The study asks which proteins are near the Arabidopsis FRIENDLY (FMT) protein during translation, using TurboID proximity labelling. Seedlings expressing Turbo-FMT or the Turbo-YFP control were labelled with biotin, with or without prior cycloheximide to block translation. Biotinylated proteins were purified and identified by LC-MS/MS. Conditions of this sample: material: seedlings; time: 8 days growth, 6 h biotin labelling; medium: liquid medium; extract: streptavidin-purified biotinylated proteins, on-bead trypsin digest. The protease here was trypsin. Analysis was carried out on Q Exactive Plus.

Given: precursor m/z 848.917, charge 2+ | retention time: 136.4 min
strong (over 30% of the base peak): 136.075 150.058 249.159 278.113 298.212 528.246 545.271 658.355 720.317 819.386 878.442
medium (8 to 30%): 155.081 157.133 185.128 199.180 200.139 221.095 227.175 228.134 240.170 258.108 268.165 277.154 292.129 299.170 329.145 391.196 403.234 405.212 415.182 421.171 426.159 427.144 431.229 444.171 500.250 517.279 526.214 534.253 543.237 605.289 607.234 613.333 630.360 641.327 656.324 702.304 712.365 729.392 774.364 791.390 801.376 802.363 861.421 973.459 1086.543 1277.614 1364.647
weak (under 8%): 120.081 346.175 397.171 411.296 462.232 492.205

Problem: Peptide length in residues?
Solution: 15 amino acid residues.

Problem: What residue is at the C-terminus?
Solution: Methionine (M)

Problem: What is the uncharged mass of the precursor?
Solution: 1695.819 Da, found by subtracting 1.00728 from the m/z and multiplying the difference by 2.

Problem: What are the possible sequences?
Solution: LYQEADVPGLYNLAM
Confidence in the match: 99%

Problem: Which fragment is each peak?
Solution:
136.075	imm Y
150.058	y1
221.095	y2
249.159	a2
268.165	internal-PGL
277.154	b2
299.170	internal-NLA
329.145	internal-QEA
391.196	internal-LYN
405.212	b3
415.182	internal-EADV
421.171	internal-YQE
431.229	internal-PGLY
444.171	internal-QEAD
462.232	internal-YNLA
492.205	internal-YQEA
534.253	b4
545.271	internal-PGLYN
605.289	b5
658.355	internal-PGLYNL
702.304	b6-H2O
720.317	b6
791.390	a7
801.376	b7-H2O
802.363	b7-NH3
819.386	b7
861.421	y8-NH3
878.442	y8
973.459	b9
1086.543	b10

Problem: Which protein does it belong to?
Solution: Clustered mitochondria protein (FMT, F4J5S1), residues 551 to 565 (shared; other genes: 5).

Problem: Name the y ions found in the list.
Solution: y1, y2 and y8.

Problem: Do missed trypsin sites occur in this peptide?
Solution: The peptide contains none.